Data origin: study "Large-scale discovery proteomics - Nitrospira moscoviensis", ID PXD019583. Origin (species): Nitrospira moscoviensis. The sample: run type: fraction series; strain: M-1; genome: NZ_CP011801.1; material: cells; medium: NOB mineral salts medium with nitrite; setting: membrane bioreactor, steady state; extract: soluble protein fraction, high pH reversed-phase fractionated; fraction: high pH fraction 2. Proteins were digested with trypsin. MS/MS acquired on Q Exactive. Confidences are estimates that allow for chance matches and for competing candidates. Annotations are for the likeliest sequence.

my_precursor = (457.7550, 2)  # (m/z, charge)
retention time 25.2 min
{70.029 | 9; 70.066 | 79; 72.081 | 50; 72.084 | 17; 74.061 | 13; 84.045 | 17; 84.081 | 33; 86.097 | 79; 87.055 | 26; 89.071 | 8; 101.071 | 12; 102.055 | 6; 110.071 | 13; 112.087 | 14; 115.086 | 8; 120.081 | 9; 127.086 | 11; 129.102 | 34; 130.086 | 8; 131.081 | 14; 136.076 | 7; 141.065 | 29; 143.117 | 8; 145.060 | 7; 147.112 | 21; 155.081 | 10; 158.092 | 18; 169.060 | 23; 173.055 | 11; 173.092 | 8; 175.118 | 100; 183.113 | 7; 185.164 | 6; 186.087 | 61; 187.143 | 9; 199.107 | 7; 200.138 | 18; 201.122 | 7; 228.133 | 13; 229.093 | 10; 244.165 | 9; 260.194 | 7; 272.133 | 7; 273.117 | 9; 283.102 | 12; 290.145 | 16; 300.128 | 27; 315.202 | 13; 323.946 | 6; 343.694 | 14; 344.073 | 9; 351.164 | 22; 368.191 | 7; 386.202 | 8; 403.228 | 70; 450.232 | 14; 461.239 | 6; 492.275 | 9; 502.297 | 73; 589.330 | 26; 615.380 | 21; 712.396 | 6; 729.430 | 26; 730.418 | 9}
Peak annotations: 175.12 (y1 +R); 290.15 (y2 +D); 403.23 (y3 +L); 502.30 (y4 +V); 615.38 (y5 +L); 186.09 (b2 +AN); 300.13 (b3 +N); 273.12 (y2-NH3); 386.20 (y3-NH3); 712.40 (y6-NH3); 169.06 (b2-NH3); 283.10 (b3-NH3); 158.09 (a2); 272.13 (a3); 200.14 (internal NL-CO); 228.13 (internal NL); 229.09 (internal NN); 72.08 (imm. V); 86.10 (imm. L/I); 87.06 (imm. N); 112.09 (imm. R-NH3)
First choice: ANNLVLDR (99%)
Chemical formula: C38H67N13O13
Error: -2.9 ppm
Explained intensity: 52%
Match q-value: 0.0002
Protein match: Uncharacterized protein (NITMOv2_3422, A0A0K2GG25)
Protein positions: 59-66
Organism: Nitrospira moscoviensis
Order not shown by the fragments: A1-N2